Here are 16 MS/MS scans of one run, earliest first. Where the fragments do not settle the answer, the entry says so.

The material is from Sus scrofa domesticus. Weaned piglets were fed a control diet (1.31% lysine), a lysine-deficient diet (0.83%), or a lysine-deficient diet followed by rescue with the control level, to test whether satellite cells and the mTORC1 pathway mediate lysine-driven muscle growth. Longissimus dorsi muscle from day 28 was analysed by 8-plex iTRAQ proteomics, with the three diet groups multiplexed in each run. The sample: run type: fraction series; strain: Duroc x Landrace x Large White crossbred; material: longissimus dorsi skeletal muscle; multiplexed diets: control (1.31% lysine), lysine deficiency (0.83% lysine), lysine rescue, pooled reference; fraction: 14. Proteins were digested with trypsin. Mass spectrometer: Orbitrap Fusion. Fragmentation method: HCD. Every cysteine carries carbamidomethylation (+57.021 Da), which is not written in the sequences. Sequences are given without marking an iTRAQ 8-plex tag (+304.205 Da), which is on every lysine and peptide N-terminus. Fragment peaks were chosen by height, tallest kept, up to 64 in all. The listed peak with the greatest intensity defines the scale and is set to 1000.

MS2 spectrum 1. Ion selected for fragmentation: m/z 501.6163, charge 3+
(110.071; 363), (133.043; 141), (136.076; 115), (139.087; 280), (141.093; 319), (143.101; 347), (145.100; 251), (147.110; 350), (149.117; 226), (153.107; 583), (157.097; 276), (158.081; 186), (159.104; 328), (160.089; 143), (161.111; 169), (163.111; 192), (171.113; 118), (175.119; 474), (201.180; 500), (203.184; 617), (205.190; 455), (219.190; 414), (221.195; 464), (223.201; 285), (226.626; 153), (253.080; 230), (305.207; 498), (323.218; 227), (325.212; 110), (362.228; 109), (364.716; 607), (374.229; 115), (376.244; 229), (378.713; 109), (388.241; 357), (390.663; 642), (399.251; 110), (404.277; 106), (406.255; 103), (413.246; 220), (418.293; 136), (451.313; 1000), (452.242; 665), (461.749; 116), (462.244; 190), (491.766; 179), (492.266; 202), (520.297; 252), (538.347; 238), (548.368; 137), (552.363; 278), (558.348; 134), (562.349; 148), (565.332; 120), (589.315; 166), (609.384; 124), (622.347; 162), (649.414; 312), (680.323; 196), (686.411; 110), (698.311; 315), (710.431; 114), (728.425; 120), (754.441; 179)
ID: TNCLTASK
Confidence: 90%
Calculated monoisotopic mass: 1501.8384 Da | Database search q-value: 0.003 | Measured neutral mass: 1501.827 Da
Peak annotations: y1 451.31, cleaved tag 305.21, b2 520.30, y2 538.35, y6^2+ 492.27, b3 680.32, imm(C(cam)) 133.04, y3 609.38, y4 710.43, b1 406.26

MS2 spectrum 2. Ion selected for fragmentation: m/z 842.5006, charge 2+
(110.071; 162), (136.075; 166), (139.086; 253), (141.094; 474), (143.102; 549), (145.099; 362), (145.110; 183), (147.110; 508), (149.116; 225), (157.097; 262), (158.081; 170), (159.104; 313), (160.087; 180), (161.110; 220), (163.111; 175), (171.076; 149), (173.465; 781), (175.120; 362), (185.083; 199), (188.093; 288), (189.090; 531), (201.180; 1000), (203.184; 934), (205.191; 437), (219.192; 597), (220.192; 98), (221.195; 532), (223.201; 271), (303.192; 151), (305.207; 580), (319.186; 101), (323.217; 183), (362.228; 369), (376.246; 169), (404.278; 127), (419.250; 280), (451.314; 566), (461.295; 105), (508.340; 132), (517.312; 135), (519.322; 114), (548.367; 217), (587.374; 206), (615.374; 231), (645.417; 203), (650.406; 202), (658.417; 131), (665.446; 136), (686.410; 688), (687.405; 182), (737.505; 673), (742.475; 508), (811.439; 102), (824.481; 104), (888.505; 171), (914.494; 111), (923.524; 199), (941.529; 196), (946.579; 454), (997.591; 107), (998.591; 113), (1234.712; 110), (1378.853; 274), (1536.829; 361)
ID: GGPVAPASPPPK picked at isotope +1
Confidence: 99%
Calculated monoisotopic mass: 1681.9977 Da | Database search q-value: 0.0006 | Measured neutral mass: 1682.987 Da (M+1 peak)
Peak annotations: b5 686.41, y1 451.31, y4 742.48, b1 362.23, b2 419.25, b4 615.37, y2 548.37, a4 587.37, y3 645.42, b8-H2O 923.52, b8 941.53, a5 658.42, y7 13C 998.59, y7 997.59

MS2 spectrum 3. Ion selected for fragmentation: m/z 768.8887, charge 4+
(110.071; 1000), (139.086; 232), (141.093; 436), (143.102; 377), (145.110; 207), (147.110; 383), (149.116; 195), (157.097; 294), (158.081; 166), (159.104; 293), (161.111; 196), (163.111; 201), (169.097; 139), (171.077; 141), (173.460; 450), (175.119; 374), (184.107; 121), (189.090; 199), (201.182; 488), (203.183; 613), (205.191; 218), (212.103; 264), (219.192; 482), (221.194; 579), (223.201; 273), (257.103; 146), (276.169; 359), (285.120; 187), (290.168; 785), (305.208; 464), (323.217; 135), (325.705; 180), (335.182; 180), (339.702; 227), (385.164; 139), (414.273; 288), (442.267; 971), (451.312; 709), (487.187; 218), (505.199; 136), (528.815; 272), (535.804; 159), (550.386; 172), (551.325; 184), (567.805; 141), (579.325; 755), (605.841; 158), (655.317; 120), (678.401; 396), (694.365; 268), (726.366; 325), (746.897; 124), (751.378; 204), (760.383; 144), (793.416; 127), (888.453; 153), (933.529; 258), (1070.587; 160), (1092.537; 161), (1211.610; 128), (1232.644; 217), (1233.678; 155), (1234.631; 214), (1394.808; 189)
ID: HHVPNPSN(deam)GELHSQYHGYYVK
Confidence: 75%
Alternatives: HHVPN(deam)PSNGELHSQYHGYYVK, probability 5%; something else, probability 20%
Measured neutral mass: 3071.526 Da
Peak annotations under the best match: imm(H) 110.07, b1 442.27, b2^2+ 290.17, b2 579.33, y1 451.31, b3 678.40, a1 414.27, y5 933.53, b3^2+ 339.70, a2 551.33, y2 550.39, y16^2+ 1092.54, y6 1070.59, y6^2+ 535.80, y7 1233.68, y10^2+ 793.42

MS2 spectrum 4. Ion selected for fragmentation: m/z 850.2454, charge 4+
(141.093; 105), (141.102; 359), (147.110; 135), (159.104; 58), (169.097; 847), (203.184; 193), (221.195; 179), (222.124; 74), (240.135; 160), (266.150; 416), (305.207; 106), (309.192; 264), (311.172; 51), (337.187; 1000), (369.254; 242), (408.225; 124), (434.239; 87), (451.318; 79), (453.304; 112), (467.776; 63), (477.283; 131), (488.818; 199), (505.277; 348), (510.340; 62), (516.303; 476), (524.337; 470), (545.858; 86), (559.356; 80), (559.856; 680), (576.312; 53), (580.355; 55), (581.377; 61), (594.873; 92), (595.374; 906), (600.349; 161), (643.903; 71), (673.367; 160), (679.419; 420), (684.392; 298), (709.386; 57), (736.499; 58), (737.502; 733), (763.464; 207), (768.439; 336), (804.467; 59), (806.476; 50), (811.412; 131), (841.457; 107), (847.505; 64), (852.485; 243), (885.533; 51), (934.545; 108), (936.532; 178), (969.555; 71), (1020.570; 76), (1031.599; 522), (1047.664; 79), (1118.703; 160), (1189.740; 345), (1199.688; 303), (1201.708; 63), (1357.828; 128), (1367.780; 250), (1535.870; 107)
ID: SAPPRPPPGPQPPPPPPPPRRPLGRPARR picked at isotope +1
Confidence: 35%
Alternatives: something else, probability 65%
Measured neutral mass: 3396.952 Da (M+1 peak)
Peak annotations: y13^2+ 763.46, b16^2+ 936.53

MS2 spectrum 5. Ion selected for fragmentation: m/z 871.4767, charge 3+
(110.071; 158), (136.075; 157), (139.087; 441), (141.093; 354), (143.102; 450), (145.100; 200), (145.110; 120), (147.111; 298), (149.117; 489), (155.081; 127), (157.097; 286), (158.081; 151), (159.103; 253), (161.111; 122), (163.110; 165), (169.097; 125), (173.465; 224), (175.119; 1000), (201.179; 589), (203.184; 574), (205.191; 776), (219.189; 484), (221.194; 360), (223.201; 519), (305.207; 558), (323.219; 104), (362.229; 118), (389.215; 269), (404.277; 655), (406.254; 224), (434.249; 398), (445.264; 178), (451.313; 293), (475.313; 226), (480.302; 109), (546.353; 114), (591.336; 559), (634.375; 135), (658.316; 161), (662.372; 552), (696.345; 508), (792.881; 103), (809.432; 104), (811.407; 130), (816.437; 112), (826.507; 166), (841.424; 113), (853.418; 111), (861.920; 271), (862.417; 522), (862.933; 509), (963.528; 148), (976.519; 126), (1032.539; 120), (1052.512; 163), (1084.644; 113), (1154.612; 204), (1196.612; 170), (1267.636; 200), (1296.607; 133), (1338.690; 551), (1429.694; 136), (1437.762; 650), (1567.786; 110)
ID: TGQAPGFSYTDANKNK picked at isotope +1
Confidence: 85%
Alternatives: something else, probability 15%
Calculated monoisotopic mass: 2610.4170 Da | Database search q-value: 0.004 | Measured neutral mass: 2611.408 Da (M+1 peak)
Peak annotations: b3 591.34, b4 662.37, y1 451.31, b1 406.25, b2-H2O 445.26, b9-NH3 1196.61, imm(Y) 136.08, b7 963.53, b11 1429.69, a4 634.38, b8-H2O 1032.54, b6 816.44

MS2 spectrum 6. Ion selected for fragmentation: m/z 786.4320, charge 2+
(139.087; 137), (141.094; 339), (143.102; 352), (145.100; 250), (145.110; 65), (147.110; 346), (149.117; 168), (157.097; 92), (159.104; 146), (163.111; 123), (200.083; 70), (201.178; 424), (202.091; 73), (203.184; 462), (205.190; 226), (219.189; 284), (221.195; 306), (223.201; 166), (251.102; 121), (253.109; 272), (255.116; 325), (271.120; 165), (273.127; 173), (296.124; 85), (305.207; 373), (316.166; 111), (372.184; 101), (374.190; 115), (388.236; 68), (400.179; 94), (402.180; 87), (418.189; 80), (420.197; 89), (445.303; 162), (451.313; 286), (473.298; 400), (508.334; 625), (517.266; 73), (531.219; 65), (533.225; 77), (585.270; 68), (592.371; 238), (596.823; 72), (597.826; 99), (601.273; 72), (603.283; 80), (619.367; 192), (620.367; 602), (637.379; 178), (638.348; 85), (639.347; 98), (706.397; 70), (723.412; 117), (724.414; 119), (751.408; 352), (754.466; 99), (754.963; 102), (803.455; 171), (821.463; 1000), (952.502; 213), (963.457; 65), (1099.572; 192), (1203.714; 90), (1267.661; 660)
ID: PAFMPSEGK
Confidence: 99%
Calculated monoisotopic mass: 1570.8639 Da | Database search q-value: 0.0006 | Protein: Actinin, alpha 4 (ACTN4, A0A0B8S0C5) | Residues: 370-378 | Measured neutral mass: 1570.849 Da
Peak annotations: y5 821.46, y2 508.33, b3 620.37, b2 473.30, b4 751.41, y1 451.31, a3 592.37, y6 952.50, y3-H2O 619.37, y7 1099.57, y3 637.38, y5-H2O 803.46, a2 445.30, y4 724.41, a4 723.41, y4-H2O 706.40

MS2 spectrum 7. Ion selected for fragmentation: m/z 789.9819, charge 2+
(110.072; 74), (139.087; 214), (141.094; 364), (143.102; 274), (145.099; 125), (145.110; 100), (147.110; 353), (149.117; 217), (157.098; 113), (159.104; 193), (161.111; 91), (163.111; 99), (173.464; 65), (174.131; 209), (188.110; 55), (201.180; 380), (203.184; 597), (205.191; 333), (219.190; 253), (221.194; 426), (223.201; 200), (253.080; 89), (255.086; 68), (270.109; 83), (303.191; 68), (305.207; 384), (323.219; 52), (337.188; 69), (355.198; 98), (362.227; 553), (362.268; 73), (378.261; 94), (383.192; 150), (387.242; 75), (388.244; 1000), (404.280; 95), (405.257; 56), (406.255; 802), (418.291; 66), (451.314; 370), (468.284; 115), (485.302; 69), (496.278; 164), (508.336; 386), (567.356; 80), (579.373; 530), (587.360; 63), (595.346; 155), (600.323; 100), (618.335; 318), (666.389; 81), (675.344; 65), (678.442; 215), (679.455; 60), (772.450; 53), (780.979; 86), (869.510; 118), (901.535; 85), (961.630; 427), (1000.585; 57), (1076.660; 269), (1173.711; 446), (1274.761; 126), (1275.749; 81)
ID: TPN(deam)GILVAGK
Confidence: 99%
Calculated monoisotopic mass: 1577.9602 Da | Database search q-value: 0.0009 | Measured neutral mass: 1577.949 Da
Peak annotations: b1 406.26, y3 579.37, y9 1173.71, y7 961.63, y2 508.34, y1 451.31, b3 618.34, y8 1076.66, y4 678.44, int(PN(deam)GI) 383.19, b3-H2O 600.32, a1 378.26, precursor-H2O^2+ 780.98, b6 901.54, int(PN(deam)G) 270.11, b2-H2O 485.30, y9^2+ 587.36, b7 1000.59

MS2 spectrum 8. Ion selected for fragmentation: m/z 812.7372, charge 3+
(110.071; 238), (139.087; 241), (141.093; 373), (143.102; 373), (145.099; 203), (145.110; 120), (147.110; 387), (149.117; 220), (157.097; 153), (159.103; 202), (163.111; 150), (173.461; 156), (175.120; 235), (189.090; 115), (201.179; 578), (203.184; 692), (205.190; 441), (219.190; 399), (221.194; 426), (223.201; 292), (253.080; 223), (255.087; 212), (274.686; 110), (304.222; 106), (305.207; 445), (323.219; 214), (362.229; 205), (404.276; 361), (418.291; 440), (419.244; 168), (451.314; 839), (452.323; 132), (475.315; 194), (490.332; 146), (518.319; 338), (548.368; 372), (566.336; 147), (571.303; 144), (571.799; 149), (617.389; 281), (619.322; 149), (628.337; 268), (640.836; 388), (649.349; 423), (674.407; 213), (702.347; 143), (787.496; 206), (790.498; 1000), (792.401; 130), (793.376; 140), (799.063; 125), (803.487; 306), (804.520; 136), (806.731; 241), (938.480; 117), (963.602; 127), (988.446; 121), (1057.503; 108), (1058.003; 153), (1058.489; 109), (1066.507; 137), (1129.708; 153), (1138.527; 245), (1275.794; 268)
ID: LMEDTEDWRPRPGTGQSR picked at isotope +1
Confidence: 60%
Alternatives: something else, probability 40%
Measured neutral mass: 2435.190 Da (M+1 peak)
Peak annotations: y11^2+ 649.35, y11-NH3^2+ 640.84, b7 1138.53, precursor-NH3^3+ 806.73, y1 175.12, y9-NH3 938.48

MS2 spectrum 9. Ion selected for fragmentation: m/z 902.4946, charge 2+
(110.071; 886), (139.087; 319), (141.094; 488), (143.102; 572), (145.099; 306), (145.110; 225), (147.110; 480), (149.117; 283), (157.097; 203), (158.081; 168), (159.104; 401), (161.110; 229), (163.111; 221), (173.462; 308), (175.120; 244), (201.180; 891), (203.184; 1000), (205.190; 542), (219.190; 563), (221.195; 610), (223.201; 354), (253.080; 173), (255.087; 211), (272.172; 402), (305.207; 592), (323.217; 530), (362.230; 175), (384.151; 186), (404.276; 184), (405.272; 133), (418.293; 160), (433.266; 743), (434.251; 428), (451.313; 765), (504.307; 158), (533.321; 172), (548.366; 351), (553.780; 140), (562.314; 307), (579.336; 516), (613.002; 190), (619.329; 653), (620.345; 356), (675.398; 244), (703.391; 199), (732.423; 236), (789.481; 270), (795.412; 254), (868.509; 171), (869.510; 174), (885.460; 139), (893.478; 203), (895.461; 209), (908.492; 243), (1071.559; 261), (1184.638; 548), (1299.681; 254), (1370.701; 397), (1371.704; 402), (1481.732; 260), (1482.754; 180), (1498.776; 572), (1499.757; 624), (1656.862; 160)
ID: QADLYISEGLHPR picked at isotope +1
Confidence: 90%
Calculated monoisotopic mass: 1801.9630 Da | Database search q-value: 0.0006 | Measured neutral mass: 1802.975 Da (M+1 peak)
Peak annotations: imm(H) 110.07, b1 433.27, b3 619.33, y10 1184.64, y5 579.34, y2 272.17, y12 13C 1371.70, y12 1370.70, y5-NH3 562.31, y9 1071.56, y7 795.41, y11 1299.68, y1 175.12, y8 908.49, b4 732.42, precursor-NH3^2+ 893.48, b2 504.31, a1 405.27

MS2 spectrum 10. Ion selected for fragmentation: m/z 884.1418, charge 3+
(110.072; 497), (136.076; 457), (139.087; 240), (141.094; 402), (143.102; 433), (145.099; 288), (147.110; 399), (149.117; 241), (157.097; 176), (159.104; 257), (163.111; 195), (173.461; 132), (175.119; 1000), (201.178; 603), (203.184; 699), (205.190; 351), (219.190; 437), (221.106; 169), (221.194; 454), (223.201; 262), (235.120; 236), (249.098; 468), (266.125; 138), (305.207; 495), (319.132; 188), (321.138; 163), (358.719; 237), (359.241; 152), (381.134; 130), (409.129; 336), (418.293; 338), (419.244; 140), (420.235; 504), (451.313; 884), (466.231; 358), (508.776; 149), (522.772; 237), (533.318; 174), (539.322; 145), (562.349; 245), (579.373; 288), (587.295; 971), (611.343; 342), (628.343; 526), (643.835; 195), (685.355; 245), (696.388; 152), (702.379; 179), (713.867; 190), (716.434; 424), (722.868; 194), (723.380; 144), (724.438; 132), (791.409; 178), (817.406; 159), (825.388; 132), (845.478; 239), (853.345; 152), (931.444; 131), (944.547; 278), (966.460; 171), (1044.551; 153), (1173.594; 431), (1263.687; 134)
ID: PHYDGGLEITGYVVEHQK
Confidence: 99%
Calculated monoisotopic mass: 2649.4012 Da | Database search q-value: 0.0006 | Measured neutral mass: 2649.404 Da
Peak annotations: b8^2+ 587.30, y1 451.31, imm(H) 110.07, imm(Y) 136.08, b8 1173.59, y3 716.43, b6^2+ 466.23, y2 579.37, y5 944.55, y2-NH3 562.35, b10-H2O^2+ 685.36, y4 845.48, y3^2+ 358.72, b7^2+ 522.77, b9^2+ 643.84, b11^2+ 722.87, b11-H2O^2+ 713.87, b3 702.38, b4 817.41, b7 1044.55, b2 539.32, y8 1263.69, b6 931.44

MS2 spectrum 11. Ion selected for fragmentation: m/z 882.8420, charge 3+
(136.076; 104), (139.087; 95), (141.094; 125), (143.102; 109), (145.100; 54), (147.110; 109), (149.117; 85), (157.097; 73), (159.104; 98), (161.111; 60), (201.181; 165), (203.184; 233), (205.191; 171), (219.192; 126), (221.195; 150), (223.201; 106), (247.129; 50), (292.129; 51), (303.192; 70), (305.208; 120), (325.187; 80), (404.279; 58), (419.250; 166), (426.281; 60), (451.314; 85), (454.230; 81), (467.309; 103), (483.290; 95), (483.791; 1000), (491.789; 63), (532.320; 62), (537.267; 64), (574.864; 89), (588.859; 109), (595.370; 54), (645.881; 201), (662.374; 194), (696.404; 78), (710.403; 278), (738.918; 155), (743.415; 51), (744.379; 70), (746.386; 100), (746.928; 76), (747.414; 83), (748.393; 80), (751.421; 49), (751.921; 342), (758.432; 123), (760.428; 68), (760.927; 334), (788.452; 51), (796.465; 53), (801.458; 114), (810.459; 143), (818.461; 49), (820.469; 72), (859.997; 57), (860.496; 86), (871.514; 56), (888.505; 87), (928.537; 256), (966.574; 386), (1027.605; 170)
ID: unknown
Measured neutral mass: 2645.504 Da

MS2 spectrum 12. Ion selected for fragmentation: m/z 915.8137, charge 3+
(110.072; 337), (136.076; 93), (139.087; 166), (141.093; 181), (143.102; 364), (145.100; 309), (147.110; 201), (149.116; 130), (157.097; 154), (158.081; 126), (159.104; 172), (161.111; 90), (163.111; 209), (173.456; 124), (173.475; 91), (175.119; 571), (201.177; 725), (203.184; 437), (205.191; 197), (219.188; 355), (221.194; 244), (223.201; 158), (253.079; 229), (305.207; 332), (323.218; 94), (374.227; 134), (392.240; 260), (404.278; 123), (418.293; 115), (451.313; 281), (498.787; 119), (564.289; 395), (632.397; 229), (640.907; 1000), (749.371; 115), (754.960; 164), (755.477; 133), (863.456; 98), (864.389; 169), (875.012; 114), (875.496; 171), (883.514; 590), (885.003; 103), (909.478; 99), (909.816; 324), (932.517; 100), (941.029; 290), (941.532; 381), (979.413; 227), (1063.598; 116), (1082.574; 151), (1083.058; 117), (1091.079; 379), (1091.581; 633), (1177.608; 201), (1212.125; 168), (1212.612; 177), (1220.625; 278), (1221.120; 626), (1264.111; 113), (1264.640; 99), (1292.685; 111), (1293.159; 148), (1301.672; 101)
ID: SGDGQDDAGELDFSGLLKRR picked at isotope +1
Confidence: 90%
Calculated monoisotopic mass: 2743.4350 Da | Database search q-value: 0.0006 | Measured neutral mass: 2744.419 Da (M+1 peak)
Peak annotations: y8^2+ 640.91, y17^2+ 13C 1091.58, y13^2+ 883.51, y1 175.12, b3 564.29, y14^2+ 13C 941.53, y17^2+ 1091.08, precursor-NH3^3+ 909.82, y14^2+ 941.03, b1 392.24, y8-NH3^2+ 632.40, b7 979.41, b6 864.39, y10^2+ 754.96, y17-NH3^2+ 1082.57, b5 749.37, y13-NH3^2+ 875.01, y14-NH3^2+ 932.52, precursor-H2O^3+ 909.48

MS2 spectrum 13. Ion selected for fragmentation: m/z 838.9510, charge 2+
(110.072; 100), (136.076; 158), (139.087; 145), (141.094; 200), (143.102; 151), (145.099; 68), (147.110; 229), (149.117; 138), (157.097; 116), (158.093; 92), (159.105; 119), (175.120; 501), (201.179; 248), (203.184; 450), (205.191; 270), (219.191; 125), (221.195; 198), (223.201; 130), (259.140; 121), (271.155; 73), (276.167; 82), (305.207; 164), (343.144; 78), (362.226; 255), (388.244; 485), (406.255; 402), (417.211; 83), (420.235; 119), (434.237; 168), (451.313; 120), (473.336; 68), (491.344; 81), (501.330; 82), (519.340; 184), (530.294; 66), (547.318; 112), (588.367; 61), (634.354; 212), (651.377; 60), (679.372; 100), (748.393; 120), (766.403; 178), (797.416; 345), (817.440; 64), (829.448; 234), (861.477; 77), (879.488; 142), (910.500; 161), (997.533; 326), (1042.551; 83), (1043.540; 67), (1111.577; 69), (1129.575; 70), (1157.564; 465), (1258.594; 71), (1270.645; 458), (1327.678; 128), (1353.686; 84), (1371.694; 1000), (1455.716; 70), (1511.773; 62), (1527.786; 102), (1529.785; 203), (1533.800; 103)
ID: TLCSIYSLGTTR picked at isotope +1
Confidence: 99%
Calculated monoisotopic mass: 1674.8918 Da | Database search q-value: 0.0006 | Measured neutral mass: 1675.887 Da (M+1 peak)
Peak annotations: y1 175.12, y10 1157.56, y11 1270.65, b1 406.26, y7 797.42, y9 997.53, precursor-H2O^2+ 829.45, y6 634.35, b2 519.34, b4 766.40, y4 434.24, y8 910.50, imm(Y) 136.08, b5 879.49, y2-NH3 259.14, b4-H2O 748.39, y5 547.32, b3 679.37, y1-NH3 158.09, b6 1042.55, y4-NH3 417.21, b2-H2O 501.33, y2 276.17, a2 491.34, b5-H2O 861.48, b7 1129.58, b7-H2O 1111.58, y5-NH3 530.29, a3 651.38

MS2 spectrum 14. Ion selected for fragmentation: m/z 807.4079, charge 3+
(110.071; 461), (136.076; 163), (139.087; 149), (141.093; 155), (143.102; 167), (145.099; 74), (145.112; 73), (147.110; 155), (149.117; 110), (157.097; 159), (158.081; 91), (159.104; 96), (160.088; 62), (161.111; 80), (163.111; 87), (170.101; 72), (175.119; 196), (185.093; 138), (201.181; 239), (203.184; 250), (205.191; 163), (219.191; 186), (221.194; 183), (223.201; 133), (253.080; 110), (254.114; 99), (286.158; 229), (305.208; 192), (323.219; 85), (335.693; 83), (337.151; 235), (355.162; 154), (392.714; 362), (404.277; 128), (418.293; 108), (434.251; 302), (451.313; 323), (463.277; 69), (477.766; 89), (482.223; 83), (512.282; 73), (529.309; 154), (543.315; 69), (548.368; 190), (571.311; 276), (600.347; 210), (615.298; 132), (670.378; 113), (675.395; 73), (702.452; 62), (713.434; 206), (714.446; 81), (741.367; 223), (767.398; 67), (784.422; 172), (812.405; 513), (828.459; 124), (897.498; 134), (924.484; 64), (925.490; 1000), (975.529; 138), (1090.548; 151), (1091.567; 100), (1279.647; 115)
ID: EHVNLGCDVDFDIAGPSIR picked at isotope +2
Confidence: 99%
Calculated monoisotopic mass: 2417.1952 Da | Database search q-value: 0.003 | Measured neutral mass: 2419.202 Da (M+2 peak)
Peak annotations: imm(H) 110.07, b4^2+ 392.71, b1 434.25, b2 571.31, b2^2+ 286.16, y6 600.35, y7 713.43, y1 175.12, b4 784.42, y5 529.31, y10 1090.55, y9 975.53, b5 897.50, b8^2+ 615.30, y8 828.46, b3 670.38, b6^2+ 477.77, b3^2+ 335.69, y5-NH3 512.28, a2 543.32, b4-NH3 767.40

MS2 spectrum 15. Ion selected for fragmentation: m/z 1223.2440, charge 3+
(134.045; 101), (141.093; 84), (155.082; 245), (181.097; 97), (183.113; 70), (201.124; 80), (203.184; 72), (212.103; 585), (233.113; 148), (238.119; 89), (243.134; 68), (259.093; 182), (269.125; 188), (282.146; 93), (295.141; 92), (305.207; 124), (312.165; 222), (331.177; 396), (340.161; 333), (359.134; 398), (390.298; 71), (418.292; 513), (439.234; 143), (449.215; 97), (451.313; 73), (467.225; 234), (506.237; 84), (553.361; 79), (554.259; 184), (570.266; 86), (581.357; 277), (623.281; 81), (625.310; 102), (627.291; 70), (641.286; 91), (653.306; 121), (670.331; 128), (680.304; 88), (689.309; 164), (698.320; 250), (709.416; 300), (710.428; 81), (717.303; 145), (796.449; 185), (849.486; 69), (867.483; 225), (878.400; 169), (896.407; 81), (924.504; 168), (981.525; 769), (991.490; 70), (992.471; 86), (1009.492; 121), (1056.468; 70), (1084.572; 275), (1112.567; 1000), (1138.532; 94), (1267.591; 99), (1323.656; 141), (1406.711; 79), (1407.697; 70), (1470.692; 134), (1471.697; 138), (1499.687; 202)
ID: LYQSAGGMP(ox)GGMPGGFPGGGAPPSGGASSGPTIEEVD picked at isotope +1
Confidence: 60%
Alternatives: LYQSAGGMPGGM(ox)PGGFPGGGAPPSGGASSGPTIEEVD picked at isotope +1, probability 25%; something else, probability 15%
The peaks do not settle the modification site.
Measured neutral mass: 3666.710 Da (M+1 peak)
Peak annotations under the best match: b8 1112.57, b7 981.53, int(PGG) 212.10, b1 418.29, int(GGMP(ox)) 359.13, int(PGGGA) 340.16, b3 709.42, b2 581.36, a8 1084.57, int(PPSGGA) 467.23, b5 867.48, y16 1499.69, int(PGGG) 269.13, b4 796.45, b6 924.50, y2 233.11, b12 13C 1471.70, b12 1470.69, y1 134.05, int(PPS) 282.15, a2 553.36, a1 390.30

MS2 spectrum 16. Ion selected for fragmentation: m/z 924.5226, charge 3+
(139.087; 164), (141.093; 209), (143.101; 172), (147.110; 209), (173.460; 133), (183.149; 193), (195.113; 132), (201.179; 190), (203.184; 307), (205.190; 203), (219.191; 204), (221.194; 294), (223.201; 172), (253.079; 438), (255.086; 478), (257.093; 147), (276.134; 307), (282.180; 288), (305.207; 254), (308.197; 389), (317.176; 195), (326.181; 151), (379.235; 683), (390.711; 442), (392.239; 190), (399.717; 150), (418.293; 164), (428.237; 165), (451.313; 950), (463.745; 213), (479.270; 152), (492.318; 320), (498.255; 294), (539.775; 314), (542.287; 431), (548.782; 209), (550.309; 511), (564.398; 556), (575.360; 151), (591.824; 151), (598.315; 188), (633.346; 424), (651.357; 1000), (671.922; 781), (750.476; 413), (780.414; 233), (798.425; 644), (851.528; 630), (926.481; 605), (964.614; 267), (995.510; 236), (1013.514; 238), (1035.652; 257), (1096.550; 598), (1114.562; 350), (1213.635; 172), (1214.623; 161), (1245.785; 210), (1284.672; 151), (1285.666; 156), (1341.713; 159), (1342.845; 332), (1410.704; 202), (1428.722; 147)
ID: SSATFQSTVAGSPPIAITWLK picked at isotope +1
Confidence: 99%
Calculated monoisotopic mass: 2769.5526 Da | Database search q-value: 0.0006 | Measured neutral mass: 2770.546 Da (M+1 peak)
Peak annotations: b4 651.36, y1 451.31, y9^2+ 671.92, int(PPIA) 379.24, b5 798.43, y4 851.53, b6 926.48, b8-H2O 1096.55, y2 564.40, b3 550.31, b4-H2O 633.35, y3 750.48, int(PPI) 308.20, b8 1114.56, y9 1342.85, int(PPIAI) 492.32, int(FQ) 276.13, int(PIA) 282.18, y5 964.61, y6 1035.65, b7 1013.51, b7-H2O 995.51, b5-H2O 780.41, y8 1245.79, b12-H2O 1410.70, b1 392.24, b9 1213.64, b11 1341.71, b10 13C 1285.67, b2 479.27, b10 1284.67, b12 1428.72, int(PP) 195.11